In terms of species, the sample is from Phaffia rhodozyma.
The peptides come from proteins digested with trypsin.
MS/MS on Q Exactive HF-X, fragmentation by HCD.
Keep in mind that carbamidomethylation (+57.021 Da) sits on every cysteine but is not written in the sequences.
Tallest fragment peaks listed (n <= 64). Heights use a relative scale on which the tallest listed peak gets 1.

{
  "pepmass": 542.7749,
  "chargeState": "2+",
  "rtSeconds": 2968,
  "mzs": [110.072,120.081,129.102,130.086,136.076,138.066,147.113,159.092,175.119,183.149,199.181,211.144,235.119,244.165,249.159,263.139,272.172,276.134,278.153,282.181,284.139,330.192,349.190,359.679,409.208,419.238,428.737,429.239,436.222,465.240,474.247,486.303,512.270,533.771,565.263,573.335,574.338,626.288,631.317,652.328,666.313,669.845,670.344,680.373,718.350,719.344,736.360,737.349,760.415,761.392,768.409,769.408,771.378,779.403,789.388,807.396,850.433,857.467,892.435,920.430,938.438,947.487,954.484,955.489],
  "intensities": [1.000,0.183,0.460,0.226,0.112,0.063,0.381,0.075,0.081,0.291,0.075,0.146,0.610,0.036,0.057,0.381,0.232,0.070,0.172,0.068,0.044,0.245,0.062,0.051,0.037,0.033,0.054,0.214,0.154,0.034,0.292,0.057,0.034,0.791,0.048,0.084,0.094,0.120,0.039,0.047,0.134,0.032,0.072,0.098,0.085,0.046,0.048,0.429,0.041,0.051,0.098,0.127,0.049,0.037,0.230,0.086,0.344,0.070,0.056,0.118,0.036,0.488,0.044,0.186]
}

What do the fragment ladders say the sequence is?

The precursor is at m/z 542.7749, its charge is 2+, and its neutral mass is 1083.535 Da.

y ladder, read from the C-terminal end, beginning with water plus a proton (19.018):
y1 147.113: +128.095 = K
y2 278.153: +131.040 = M
y3 349.190: +71.037 = A
y4 436.222: +87.032 = S
y5 565.263: +129.041 = E
y6 666.313: +101.050 = T
y7 737.349: +71.036 = A
y8 850.433: +113.084 = L/I
y9 947.487: +97.054 = P
Spacing between the final y ion and MH+: 137.06 = H

b series, N-terminal end first, starting from the mass of a proton (1.007):
b2 235.119: +234.112 = a gap that fits A + Y, or F + S, or H + P (order open)
b4 419.238: +184.119 = a gap that fits A + L/I (order open)
b? 736.360: +317.122 = a gap that fits M + W (order open)
b? 807.396: +71.036 = A
b? 938.438: +131.042 = M
Step from the last b ion to MH+ less water: 128.09 = K

Assigned peptide HPLATESAMK, theoretical mass 1083.538 Da. The mass differences alone cannot distinguish L from I.

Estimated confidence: confident, 99%
Explained peaks: 110.072 is Imm-H, 129.102 is y1-H2O, 130.086 is y1-NH3, 147.113 is y1, 183.149 is int. PL-CO, 211.144 is int. PL, 235.119 is b2, 278.153 is y2, 282.181 is int. PLA, 330.192 is b3-H2O, 349.190 is y3, 359.679 is b7-H2O²⁺, 419.238 is b4, 436.222 is y4, 465.240 is y9-H2O²⁺, 474.247 is y9²⁺, 512.270 is int. PLATE, 533.771 is p-H2O²⁺, 565.263 is y5, 631.317 is b6-H2O, 666.313 is y6, 718.350 is b7-H2O, 719.344 is y7-H2O, 736.360 is b7, 737.349 is y7, 779.403 is a8, 789.388 is b8-H2O, 807.396 is b8, 850.433 is y8, 920.430 is b9-H2O, 938.438 is b9, 947.487 is y9